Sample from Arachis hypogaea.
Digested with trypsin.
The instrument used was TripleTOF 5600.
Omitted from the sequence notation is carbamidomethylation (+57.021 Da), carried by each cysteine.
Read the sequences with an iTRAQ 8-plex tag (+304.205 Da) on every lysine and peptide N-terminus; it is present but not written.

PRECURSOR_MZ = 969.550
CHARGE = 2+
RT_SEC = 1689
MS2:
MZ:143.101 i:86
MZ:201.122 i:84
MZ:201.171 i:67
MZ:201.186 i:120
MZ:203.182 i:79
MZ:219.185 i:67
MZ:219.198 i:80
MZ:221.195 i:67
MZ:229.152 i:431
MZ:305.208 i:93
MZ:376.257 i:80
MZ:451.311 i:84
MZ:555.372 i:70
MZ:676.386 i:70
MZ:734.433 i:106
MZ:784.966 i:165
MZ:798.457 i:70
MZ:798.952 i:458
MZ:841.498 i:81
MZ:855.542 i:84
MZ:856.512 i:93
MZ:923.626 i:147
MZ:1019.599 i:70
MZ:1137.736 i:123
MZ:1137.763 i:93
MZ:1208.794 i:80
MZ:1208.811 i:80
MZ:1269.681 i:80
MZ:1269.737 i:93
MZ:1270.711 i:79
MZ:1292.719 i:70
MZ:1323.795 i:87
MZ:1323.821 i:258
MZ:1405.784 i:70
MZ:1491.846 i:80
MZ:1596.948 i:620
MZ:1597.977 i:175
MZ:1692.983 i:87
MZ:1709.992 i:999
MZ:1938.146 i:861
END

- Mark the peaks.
  b11 (1709.992), precursor (1938.146), b10^2 (798.952), y2 (229.152), b7 (1323.821), b3 (923.626), b5 (1137.736), b9^2 (734.433), b11-NH3 (1692.983), int. VT (201.122), b6 (1208.794)

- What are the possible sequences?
  SKVTIADSGELPL
Certainty: 99%

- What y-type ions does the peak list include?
  y2.